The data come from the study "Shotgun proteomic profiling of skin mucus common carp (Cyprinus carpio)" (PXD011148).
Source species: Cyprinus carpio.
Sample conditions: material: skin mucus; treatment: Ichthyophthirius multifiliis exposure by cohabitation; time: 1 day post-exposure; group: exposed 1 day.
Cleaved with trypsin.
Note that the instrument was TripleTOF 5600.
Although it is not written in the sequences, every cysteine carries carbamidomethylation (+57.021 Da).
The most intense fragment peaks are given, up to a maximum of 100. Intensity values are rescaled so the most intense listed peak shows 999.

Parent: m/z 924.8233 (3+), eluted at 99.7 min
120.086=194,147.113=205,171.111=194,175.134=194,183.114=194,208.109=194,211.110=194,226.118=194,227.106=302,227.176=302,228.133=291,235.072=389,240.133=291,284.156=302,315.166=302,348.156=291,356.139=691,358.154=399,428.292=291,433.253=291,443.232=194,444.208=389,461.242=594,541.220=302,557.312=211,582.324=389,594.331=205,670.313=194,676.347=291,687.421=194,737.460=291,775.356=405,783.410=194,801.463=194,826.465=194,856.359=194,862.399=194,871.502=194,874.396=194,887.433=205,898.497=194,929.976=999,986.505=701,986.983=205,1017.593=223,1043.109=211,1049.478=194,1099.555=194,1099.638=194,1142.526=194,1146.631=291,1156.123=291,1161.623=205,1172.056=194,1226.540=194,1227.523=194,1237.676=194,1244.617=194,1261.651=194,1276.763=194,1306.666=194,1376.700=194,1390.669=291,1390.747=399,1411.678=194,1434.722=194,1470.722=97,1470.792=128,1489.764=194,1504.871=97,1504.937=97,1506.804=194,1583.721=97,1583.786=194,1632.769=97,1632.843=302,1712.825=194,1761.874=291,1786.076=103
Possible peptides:
1) NLSM[+15.9949]LIILPEEIEDETTGLQKLEK | 0.90
Mods: oxidation on M4
Molecular formula: C121H206N28O43S
Mass error: -1.2 ppm
Matched intensity: 29%
Precursor neutral mass: 2771.448 Da
Residues whose order the peaks leave open: N1-L2, E11-E13, T16-E23
Explained peaks:
147.11	y1
211.11	b2-NH3
228.13	b2
315.17	b3
348.16	internal LSM[+15.9949]
461.24	internal LSM[+15.9949]L
737.46	b7-CH4SO
801.46	b7
929.98	y16++
986.51	y17++
1017.59	y9
1146.63	y10
1156.12	y20++
1244.62	y11-NH3
1261.65	y11
1632.84	y14
1761.87	y15